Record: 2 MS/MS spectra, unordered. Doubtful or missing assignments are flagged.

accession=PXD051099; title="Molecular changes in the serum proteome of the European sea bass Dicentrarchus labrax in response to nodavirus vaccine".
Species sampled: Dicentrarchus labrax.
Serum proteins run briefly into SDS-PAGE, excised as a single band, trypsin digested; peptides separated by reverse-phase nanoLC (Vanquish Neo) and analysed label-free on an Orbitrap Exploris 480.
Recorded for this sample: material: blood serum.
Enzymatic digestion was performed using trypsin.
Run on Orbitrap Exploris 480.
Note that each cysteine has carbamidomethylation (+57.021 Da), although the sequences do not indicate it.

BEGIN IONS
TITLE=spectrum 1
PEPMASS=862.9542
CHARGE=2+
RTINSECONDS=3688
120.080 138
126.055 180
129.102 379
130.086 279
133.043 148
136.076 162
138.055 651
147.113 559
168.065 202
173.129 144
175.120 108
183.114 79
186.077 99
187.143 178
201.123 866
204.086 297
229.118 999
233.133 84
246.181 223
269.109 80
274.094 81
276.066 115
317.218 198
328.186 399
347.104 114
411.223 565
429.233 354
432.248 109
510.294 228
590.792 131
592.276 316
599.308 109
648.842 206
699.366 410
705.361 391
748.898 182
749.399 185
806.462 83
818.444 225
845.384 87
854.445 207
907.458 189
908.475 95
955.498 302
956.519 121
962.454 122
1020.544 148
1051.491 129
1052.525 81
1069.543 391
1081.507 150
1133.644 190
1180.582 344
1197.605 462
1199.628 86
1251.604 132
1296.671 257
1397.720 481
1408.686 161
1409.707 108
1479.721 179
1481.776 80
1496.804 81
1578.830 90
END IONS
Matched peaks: y1 +K 147.113 | y2 +V 246.181 | y3 +A 317.218 | y4 +D 432.248 | y5 +C 592.276 | y6 +I 705.361 | y7 +I 818.444 | y8 +H 955.498 | y9 +N 1069.543 | y10 +Q 1197.605 | y10²⁺ 599.308 | y11 +V 1296.671 | y11²⁺ 648.842 | y12 +T 1397.720 | y12²⁺ 699.366 | y13 +V 1496.804 | y13²⁺ 748.898 | b2 +DL 229.118 | b3 +V 328.186 | b4 +T 429.233 | b8 907.458 | b9 +I 1020.544 | b12 +ICD 1408.686 | b13 +A 1479.721 | y1-H2O 129.102 | y1-NH3 130.086 | y9-NH3 1052.525 | y10-NH3 1180.582 | y10-NH3²⁺ 590.792 | b4-H2O 411.223 | b5-H2O 510.294 | a2 201.123 | parent-NH3²⁺ 854.445 | CD internal 276.066 | CDA internal 347.104 | Imm-C(cam) 133.043 | y13²⁺+i 749.399
Best match: DLVTVQNHIICDAVK (confidence 0.75) / none of these (confidence 0.25)

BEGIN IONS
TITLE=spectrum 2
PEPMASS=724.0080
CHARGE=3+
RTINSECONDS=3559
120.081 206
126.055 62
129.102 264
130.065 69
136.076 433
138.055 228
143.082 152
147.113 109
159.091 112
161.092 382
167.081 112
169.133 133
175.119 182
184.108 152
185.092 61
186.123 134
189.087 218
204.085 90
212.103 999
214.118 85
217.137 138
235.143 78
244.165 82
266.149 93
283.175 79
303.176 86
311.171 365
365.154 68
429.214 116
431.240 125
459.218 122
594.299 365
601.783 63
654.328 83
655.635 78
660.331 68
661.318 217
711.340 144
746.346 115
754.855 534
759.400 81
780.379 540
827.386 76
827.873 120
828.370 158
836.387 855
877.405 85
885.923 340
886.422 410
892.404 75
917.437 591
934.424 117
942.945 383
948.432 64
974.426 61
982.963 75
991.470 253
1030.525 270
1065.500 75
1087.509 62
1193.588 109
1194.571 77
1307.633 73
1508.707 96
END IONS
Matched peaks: y1 +R 175.119 | y2 +Q 303.176 | y3 +Q 431.240 | y4 +Y 594.299 | y5 +W 780.379 | y6 +H 917.437 | y6²⁺ 459.218 | y7 +L 1030.525 | y8 +Y 1193.588 | y9 +N 1307.633 | y10²⁺ +N 711.340 | y11 +S 1508.707 | y11²⁺ 754.855 | y12²⁺ +Y 836.387 | y13²⁺ +V 885.923 | y14²⁺ +N 942.945 | y15²⁺ +P 991.470 | y15³⁺ 661.318 | b2 +TS 189.087 | b15²⁺ 934.424 | y11-NH3²⁺ 746.346 | y12-H2O²⁺ 827.386 | y12-NH3²⁺ 827.873 | y13-NH3²⁺ 877.405 | y15-NH3²⁺ 982.963 | a2 161.092 | SP-H2O internal 167.081 | PN-CO internal 184.108 | SP internal 185.092 | NV-CO internal 186.123 | PN internal 212.103 | NV internal 214.118 | PNV internal 311.171 | Imm-Y 136.076 | Imm-W 159.091 | y12-NH3²⁺+i 828.370 | y13²⁺+i 886.422
Best match: TSPNVYSNNYLHWYQQR (confidence 0.75) / none of these (confidence 0.25)